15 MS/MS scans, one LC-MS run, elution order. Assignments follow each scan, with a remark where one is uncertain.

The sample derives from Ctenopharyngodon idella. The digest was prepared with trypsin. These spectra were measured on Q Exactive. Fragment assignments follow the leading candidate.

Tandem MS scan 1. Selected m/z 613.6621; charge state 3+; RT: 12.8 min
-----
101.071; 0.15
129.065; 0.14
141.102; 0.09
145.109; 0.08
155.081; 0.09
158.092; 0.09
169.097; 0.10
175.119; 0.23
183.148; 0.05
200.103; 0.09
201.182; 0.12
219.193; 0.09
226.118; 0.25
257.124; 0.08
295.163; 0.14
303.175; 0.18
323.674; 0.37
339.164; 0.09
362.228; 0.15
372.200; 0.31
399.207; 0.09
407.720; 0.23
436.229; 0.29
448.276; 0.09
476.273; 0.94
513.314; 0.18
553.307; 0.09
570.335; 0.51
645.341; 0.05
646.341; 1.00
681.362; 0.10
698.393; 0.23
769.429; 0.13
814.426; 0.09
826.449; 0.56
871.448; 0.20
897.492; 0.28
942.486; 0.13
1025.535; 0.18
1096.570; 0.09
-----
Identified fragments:
- 175.119: y(1) +R
- 303.175: y(3) +GA
- 513.314: y(5) +PI
- 570.335: y(6) +G
- 698.393: y(7) +Q
- 769.429: y(8) +A
- 826.449: y(9) +G
- 897.492: y(10) +A
- 1025.535: y(12) +GA
- 1096.570: y(13) +A
- 362.228: b(1) +[+304.2054]-G
- 476.273: b(2) +N
- 646.341: b(4) +P[+15.9949]G
- 814.426: b(6) +PA
- 871.448: b(7) +G
- 942.486: b(8) +A
- 158.092: y(1)-NH3
- 553.307: y(6)-NH3
- 681.362: y(7)-NH3
- 448.276: a(2)
- 129.065: AG internal
- 141.102: PA-CO internal
- 155.081: GP internal
- 169.097: PA internal
- 200.103: AQ internal
- 226.118: GPA internal
- 257.124: GAQ internal
- 339.164: P[+15.9949]GPA internal
- 101.071: imm(Q)
ID: [+304.2054]-GNP[+15.9949]GPAGAAGAQGPIGAR (75%); or none of these (25%)
Observed mass: 1837.964 Da

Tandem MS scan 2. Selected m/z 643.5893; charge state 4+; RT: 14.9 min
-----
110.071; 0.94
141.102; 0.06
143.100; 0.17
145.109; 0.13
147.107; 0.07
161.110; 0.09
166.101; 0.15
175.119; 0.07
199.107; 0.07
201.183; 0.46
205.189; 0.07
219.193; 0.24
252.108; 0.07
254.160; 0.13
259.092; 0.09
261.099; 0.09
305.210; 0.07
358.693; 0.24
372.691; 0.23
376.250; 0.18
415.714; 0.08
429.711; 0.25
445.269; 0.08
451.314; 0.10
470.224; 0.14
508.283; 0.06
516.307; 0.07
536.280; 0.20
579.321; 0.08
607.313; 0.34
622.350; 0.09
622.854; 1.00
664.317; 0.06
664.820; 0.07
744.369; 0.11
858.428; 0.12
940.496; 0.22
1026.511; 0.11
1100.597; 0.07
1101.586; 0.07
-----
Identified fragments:
- 451.314: y(1) +K[+304.2054]
- 622.854: y(7)^2+
- 376.250: b(1) +[+304.2054]-A
- 536.280: b(2) +C[+57.0215]
- 607.313: b(3) +A
- 744.369: b(4) +H
- 372.691: b(4)^2+
- 858.428: b(5) +N
- 429.711: b(5)^2+
- 664.317: b(10)^2+
- 508.283: a(2)
- 579.321: a(3)
- 199.107: PT internal
- 252.108: HN internal
- 254.160: PR internal
- 470.224: PTGVD internal
- 110.071: imm(H)
- 305.210: cleaved tag
- 664.820: b(10)^2+ isotope
ID: [+304.2054]-AC[+57.0215]AHNPTGVDPRPEQWK[+304.2054] (90%)
Mods: an iTRAQ 8-plex tag on the N-terminus, carbamidomethylation on C2 and an iTRAQ 8-plex tag on K17
Source protein: Aspartate aminotransferase (GOT2, A0A7R5U4W7)
Organism: Ctenopharyngodon idella
Observed mass: 2570.328 Da
Cleavage: one end was not made by the enzyme
Order not fixed by the main ion series: P6-D10, P11-W16

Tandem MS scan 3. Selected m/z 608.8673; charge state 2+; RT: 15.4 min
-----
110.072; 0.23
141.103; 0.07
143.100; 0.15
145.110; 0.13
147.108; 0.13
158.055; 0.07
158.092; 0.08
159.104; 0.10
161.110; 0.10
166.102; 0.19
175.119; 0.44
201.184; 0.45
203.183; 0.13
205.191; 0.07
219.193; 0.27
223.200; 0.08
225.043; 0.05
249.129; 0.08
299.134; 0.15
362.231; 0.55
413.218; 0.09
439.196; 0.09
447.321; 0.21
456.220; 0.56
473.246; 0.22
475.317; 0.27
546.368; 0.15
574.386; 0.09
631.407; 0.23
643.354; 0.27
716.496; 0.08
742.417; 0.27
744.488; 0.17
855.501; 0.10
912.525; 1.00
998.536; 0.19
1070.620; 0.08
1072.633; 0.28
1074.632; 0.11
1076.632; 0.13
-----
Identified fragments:
- 175.119: y(1) +R
- 473.246: y(4) +P[+15.9949]GQ
- 643.354: y(6) +GL
- 742.417: y(7) +V
- 855.501: y(8) +I
- 362.231: b(1) +[+304.2054]-G
- 475.317: b(2) +I
- 574.386: b(3) +V
- 631.407: b(4) +G
- 744.488: b(5) +L
- 158.092: y(1)-NH3
- 456.220: y(4)-NH3
- 447.321: a(2)
- 716.496: a(5)
- 299.134: P[+15.9949]GQ internal
ID: [+304.2054]-GIVGLP[+15.9949]GQR (70%); or none of these (30%)
Observed mass: 1215.720 Da

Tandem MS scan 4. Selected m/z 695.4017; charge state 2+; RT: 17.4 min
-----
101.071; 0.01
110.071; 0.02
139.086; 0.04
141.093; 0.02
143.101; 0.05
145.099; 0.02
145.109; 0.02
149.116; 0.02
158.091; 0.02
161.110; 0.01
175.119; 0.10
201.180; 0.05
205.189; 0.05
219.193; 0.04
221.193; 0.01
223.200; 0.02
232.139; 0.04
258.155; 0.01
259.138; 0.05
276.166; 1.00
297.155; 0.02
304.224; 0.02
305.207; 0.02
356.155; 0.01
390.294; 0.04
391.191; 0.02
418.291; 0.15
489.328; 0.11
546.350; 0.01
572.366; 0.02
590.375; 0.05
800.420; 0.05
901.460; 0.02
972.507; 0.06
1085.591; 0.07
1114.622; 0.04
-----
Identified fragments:
- 175.119: y(1) +R
- 276.166: y(2) +T
- 391.191: y(3) +N[+0.9840]
- 800.420: y(7)
- 901.460: y(8) +T
- 972.507: y(9) +A
- 418.291: b(1) +[+304.2054]-L
- 489.328: b(2) +A
- 590.375: b(3) +T
- 1114.622: b(8)
- 158.091: y(1)-NH3
- 258.155: y(2)-H2O
- 259.138: y(2)-NH3
- 572.366: b(3)-H2O
- 390.294: a(1)
- 297.155: PAQ internal
- 101.071: imm(Q)
- 305.207: cleaved tag
ID: [+304.2054]-LATPAQLN[+0.9840]TR (99%)
Mods: an iTRAQ 8-plex tag on the N-terminus and deamidation on N8
Source protein: Chymotrypsinogen (A0A219KQ15)
Organism: Ctenopharyngodon idella
Observed mass: 1388.789 Da
Order not fixed by the main ion series: P4-L7

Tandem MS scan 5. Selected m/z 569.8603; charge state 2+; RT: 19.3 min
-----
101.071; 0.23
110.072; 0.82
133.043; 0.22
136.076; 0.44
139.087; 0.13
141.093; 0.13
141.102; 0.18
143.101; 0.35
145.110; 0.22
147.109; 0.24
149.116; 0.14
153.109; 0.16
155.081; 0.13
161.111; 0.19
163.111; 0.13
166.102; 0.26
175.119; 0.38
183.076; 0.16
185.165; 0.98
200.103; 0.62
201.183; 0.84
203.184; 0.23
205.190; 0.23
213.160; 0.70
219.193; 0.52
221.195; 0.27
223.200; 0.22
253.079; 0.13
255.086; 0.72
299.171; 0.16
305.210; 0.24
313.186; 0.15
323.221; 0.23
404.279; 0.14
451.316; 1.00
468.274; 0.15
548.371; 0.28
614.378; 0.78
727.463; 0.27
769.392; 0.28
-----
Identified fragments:
- 451.316: y(1) +K[+304.2054]
- 614.378: y(2) +Y
- 727.463: y(3) +L
- 213.160: b(2) +LV
- 185.165: a(2)
- 299.171: VAQ internal
- 313.186: AQL internal
- 101.071: imm(Q)
- 136.076: imm(Y)
ID: LVAQLYK[+304.2054] (95%)
Mods: an iTRAQ 8-plex tag on K7
Source protein: Citrate synthase (CS, I3RLL2)
Organism: Ctenopharyngodon idella
Observed mass: 1137.706 Da
Order not fixed by the main ion series: L1-V2, A3-Q4

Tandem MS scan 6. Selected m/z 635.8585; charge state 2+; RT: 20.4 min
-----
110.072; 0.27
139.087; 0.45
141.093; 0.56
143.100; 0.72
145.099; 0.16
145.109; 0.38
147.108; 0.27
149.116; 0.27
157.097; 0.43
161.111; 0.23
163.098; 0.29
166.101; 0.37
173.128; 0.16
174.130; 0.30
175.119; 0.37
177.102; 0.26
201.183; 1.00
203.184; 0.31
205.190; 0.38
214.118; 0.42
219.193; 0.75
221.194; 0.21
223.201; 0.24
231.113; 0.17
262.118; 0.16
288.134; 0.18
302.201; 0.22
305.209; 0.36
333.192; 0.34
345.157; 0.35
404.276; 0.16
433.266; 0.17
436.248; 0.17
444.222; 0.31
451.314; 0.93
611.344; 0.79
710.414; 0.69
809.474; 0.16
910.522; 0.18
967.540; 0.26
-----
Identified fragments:
- 451.314: y(1) +K[+304.2054]
- 611.344: y(2) +C[+57.0215]
- 710.414: y(3) +V
- 809.474: y(4) +V
- 910.522: y(5) +T
- 157.097: b(2) +VG
- 214.118: b(3) +G
- 139.087: b(2)-H2O
- 444.222: b(5)-H2O
- 262.118: GGF internal
- 305.209: cleaved tag
ID: VGGFTVVC[+57.0215]K[+304.2054] (99%)
Mods: carbamidomethylation on C8 and an iTRAQ 8-plex tag on K9
Source protein: Aspartate aminotransferase (GOT2, A0A7R5U4W7)
Organism: Ctenopharyngodon idella
Observed mass: 1269.702 Da
Order not fixed by the main ion series: V1-G2

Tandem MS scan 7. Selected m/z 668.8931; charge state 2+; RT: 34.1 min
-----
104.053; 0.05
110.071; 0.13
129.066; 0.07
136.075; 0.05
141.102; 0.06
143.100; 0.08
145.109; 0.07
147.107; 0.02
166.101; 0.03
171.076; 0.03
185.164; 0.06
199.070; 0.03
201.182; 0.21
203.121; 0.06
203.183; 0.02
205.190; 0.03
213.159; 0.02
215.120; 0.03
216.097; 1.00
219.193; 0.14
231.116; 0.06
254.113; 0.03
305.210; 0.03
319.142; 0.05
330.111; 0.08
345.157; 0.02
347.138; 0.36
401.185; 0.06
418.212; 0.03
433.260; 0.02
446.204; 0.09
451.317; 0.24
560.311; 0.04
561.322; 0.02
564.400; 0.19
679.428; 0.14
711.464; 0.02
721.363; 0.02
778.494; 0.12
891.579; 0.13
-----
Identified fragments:
- 451.317: y(1) +K[+304.2054]
- 564.400: y(2) +I
- 679.428: y(3) +D
- 778.494: y(4) +V
- 891.579: y(5) +I
- 216.097: b(2) +TN
- 347.138: b(3) +M
- 446.204: b(4) +V
- 199.070: b(2)-NH3
- 330.111: b(3)-NH3
- 319.142: a(3)
- 418.212: a(4)
- 185.164: VI-CO internal
- 203.121: MV-CO internal
- 213.159: VI internal
- 231.116: MV internal
- 345.157: NMV internal
- 104.053: imm(M)
- 305.210: cleaved tag
ID: TNMVIVDIK[+304.2054] (99%)
Mods: an iTRAQ 8-plex tag on K9
Source protein: Alpha-2-macroglobulin (Q6TAS2)
Organism: Ctenopharyngodon idella
Observed mass: 1335.772 Da
Order not fixed by the main ion series: T1-N2

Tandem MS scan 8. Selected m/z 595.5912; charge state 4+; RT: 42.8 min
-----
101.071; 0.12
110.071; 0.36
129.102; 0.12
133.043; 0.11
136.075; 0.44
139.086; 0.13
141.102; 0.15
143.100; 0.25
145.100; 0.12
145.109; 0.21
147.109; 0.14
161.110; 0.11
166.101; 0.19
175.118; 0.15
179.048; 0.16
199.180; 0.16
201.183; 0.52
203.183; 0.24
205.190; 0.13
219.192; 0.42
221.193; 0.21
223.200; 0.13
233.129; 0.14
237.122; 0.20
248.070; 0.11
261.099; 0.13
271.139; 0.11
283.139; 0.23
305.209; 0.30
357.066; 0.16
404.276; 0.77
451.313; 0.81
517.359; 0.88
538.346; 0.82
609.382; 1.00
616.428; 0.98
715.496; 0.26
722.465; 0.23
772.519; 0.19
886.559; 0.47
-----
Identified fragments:
- 451.313: y(1) +K[+304.2054]
- 538.346: y(2) +S
- 609.382: y(3) +A
- 722.465: y(4) +I
- 404.276: b(1) +[+304.2054]-V
- 517.359: b(2) +L
- 616.428: b(3) +V
- 715.496: b(4) +V
- 772.519: b(5) +G
- 886.559: b(6) +N
- 271.139: VGN internal
- 283.139: NPA internal
- 133.043: imm(C(cam))
- 305.209: cleaved tag
ID: [+304.2054]-VLVVGNPANTN[+0.9840]C[+57.0215]LIASK[+304.2054] (45%); or [+304.2054]-VLVVGNPAN[+0.9840]TNC[+57.0215]LIASK[+304.2054] (40%)
Source protein: Malate dehydrogenase (MDH, B2LRS9)
Organism: Ctenopharyngodon idella
Observed mass: 2378.336 Da

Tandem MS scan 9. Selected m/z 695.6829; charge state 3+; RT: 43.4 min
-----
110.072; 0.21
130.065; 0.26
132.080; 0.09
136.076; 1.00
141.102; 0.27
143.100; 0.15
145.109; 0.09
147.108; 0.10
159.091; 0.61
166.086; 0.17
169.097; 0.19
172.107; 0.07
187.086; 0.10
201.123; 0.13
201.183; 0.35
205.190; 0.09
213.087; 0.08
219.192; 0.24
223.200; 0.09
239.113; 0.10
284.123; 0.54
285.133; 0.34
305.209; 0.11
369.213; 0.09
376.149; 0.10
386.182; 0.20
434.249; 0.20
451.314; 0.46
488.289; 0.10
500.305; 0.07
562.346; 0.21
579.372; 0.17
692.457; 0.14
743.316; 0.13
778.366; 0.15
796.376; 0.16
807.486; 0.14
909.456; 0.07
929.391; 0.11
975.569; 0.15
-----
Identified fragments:
- 451.314: y(1) +K[+304.2054]
- 579.372: y(2) +Q
- 692.457: y(3) +L
- 807.486: y(4) +D
- 975.569: y(6) +PA
- 488.289: y(6)^2+
- 285.133: b(2) +FH
- 386.182: b(3) +T
- 562.346: y(2)-NH3
- 743.316: b(6)-H2O
- 929.391: b(7)-H2O
- 141.102: PA-CO internal
- 169.097: PA internal
- 213.087: PD internal
- 239.113: HT internal
- 284.123: PAD internal
- 376.149: PDY internal
- 110.072: imm(H)
- 136.076: imm(Y)
- 159.091: imm(W)
- 305.209: cleaved tag
ID: FHTPDYWYPADLQK[+304.2054] (99%)
Mods: an iTRAQ 8-plex tag on K14
Source protein: glutathione transferase (gstT, G8XRK0)
Organism: Ctenopharyngodon idella
Observed mass: 2084.027 Da
Order not fixed by the main ion series: F1-H2, P4-Y8, P9-A10

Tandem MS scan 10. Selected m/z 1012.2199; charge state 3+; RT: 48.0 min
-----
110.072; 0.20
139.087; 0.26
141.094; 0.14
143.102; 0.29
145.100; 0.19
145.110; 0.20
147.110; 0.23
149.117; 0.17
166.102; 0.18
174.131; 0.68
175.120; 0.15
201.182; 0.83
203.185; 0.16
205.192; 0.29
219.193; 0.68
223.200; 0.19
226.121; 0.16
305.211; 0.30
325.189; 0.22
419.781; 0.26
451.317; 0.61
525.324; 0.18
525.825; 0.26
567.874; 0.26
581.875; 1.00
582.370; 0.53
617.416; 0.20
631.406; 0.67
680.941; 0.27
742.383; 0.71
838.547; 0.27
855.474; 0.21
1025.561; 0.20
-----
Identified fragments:
- 451.317: y(1) +K[+304.2054]
- 582.370: y(2) +M
- 742.383: y(3) +C[+57.0215]
- 855.474: y(4) +I
- 1025.561: y(6) +GL
- 838.547: b(2) +[+304.2054]-TK[+304.2054]
- 419.781: b(2)^2+
- 525.324: b(4)^2+ +PN
- 581.875: b(5)^2+ +L
- 631.406: b(6)^2+ +V
- 680.941: b(7)^2+ +V
- 325.189: PNL internal
- 305.211: cleaved tag
ID: [+304.2054]-TK[+304.2054]PNLVVC[+57.0215]MDDQGLIC[+57.0215]MK[+304.2054] (90%)
Mods: an iTRAQ 8-plex tag on the N-terminus, an iTRAQ 8-plex tag on K2, carbamidomethylation on C8, carbamidomethylation on C16 and an iTRAQ 8-plex tag on K18
Source protein: Fatty acid-binding protein adipocyte-type (A0A7M3THG9)
Organism: Ctenopharyngodon idella
Observed mass: 3033.638 Da
Order not fixed by the main ion series: T1-K2, P3-N4, C8-Q12, G13-L14

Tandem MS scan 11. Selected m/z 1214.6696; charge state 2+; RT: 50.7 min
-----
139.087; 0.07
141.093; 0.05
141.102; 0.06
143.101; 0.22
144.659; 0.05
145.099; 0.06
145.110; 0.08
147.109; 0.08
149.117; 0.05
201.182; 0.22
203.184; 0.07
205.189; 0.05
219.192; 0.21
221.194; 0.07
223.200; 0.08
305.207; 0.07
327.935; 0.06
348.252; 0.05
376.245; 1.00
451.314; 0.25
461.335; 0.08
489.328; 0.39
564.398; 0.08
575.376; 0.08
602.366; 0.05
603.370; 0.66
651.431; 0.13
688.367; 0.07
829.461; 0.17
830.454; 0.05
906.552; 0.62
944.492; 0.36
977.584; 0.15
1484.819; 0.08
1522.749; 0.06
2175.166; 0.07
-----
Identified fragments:
- 451.314: y(1) +K[+304.2054]
- 564.398: y(2) +L
- 651.431: y(3) +S
- 906.552: y(6) +PGT
- 977.584: y(7) +A
- 1484.819: y(12)
- 376.245: b(1) +[+304.2054]-A
- 489.328: b(2) +I
- 603.370: b(3) +N
- 829.461: b(5) +PE
- 944.492: b(6) +N[+0.9840]
- 348.252: a(1)
- 461.335: a(2)
- 575.376: a(3)
- 305.207: cleaved tag
ID: [+304.2054]-AINPEN[+0.9840]GFFGVAPGTSLK[+304.2054] (90%)
Mods: an iTRAQ 8-plex tag on the N-terminus, deamidation on N6 and an iTRAQ 8-plex tag on K18
Source protein: phosphoenolpyruvate carboxykinase (GTP) (A0A499PP01)
Organism: Ctenopharyngodon idella
Observed mass: 2427.325 Da
Order not fixed by the main ion series: P4-E5, G7-V11, P13-T15

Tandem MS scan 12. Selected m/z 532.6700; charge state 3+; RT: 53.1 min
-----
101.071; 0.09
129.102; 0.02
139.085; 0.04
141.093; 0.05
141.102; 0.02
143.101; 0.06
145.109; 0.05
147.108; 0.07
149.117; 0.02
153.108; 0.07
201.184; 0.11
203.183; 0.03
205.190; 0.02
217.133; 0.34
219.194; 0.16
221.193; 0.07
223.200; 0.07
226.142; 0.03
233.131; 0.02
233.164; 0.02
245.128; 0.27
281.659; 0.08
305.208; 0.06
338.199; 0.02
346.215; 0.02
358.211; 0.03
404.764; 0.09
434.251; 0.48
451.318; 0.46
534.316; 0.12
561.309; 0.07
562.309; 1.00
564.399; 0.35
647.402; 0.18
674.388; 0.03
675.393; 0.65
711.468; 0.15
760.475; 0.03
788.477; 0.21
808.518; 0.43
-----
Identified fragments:
- 451.318: y(1) +K[+304.2054]
- 564.399: y(2) +L
- 434.251: b(1) +[+304.2054]-E
- 562.309: b(2) +Q
- 675.393: b(3) +L
- 788.477: b(4) +L
- 534.316: a(2)
- 647.402: a(3)
- 101.071: imm(Q)
ID: [+304.2054]-EQLLELLK[+304.2054] via the M+2 peak (90%)
Mods: an iTRAQ 8-plex tag on the N-terminus and an iTRAQ 8-plex tag on K8
Source protein: RNA helicase (C5MR43)
Organism: Ctenopharyngodon idella
Observed mass: 1594.988 Da (M+2 peak)
Order not fixed by the main ion series: E5-L6

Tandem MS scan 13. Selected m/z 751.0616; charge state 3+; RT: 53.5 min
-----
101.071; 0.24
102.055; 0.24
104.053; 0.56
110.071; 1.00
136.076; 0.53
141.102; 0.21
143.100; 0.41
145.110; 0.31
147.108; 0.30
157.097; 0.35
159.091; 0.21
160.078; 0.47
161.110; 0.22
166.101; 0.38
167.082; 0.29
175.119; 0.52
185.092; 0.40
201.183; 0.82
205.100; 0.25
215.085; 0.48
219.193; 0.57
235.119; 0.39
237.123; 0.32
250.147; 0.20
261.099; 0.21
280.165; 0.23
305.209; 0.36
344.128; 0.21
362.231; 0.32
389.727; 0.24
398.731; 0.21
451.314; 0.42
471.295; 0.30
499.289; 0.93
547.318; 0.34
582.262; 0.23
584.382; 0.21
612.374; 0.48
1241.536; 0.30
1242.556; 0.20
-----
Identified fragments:
- 175.119: y(1) +R
- 547.318: y(5)
- 1241.536: y(11)
- 362.231: b(1) +[+304.2054]-G
- 499.289: b(2) +H
- 250.147: b(2)^2+
- 612.374: b(3) +I
- 398.731: b(5)^2+ +PS
- 389.727: b(5)-H2O^2+
- 471.295: a(2)
- 584.382: a(3)
- 104.053: imm(M)
- 110.071: imm(H)
- 305.209: cleaved tag
ID: [+304.2054]-GHIPSIVN[+0.9840]ADMFDSALTR via the M+2 peak (30%); or [+304.2054]-GHIPSIVNADMFDSALTR via the M+3 peak (25%); or none of these (45%)
Observed mass: 2250.163 Da (M+2 peak)

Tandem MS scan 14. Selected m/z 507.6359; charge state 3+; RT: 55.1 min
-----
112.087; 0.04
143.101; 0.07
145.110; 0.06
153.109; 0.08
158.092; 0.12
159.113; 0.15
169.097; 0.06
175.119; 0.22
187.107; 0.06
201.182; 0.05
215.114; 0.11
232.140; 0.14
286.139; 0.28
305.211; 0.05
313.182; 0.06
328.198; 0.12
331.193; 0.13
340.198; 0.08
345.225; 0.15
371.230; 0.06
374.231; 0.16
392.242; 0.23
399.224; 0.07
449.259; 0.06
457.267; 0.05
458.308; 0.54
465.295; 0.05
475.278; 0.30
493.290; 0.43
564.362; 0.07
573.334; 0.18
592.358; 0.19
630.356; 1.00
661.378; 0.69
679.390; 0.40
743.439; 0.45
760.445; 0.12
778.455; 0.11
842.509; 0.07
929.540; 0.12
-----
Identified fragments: no assignments
ID: not identified
Observed mass: 1519.886 Da

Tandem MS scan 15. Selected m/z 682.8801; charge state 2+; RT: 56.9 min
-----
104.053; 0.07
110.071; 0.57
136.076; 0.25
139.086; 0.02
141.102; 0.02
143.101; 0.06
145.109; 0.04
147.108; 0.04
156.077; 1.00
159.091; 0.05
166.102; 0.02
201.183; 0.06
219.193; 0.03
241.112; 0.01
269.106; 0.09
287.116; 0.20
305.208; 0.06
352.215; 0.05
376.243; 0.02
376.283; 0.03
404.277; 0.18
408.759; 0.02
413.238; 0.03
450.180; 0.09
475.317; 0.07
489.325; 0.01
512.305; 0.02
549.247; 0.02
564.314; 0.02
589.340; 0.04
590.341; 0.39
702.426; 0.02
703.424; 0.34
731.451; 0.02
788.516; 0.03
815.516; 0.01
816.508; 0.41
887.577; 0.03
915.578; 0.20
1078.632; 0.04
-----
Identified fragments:
- 156.077: y(1) +H
- 287.116: y(2) +M
- 450.180: y(3) +Y
- 549.247: y(4) +V
- 404.277: b(1) +[+304.2054]-V
- 475.317: b(2) +A
- 590.341: b(3) +D
- 703.424: b(4) +L
- 816.508: b(5) +L
- 915.578: b(6) +V
- 1078.632: b(7) +Y
- 269.106: y(2)-H2O
- 376.283: a(1)
- 788.516: a(5)
- 887.577: a(6)
- 413.238: ADLL internal
- 104.053: imm(M)
- 110.071: imm(H)
- 136.076: imm(Y)
ID: [+304.2054]-VADLLVYMH (99%)
Mods: an iTRAQ 8-plex tag on the N-terminus
Source protein: glyceraldehyde-3-phosphate dehydrogenase (phosphorylating) (Q8AY85)
Organism: Ctenopharyngodon idella
Observed mass: 1363.746 Da
Cleavage: one end was not made by the enzyme
Order not fixed by the main ion series: none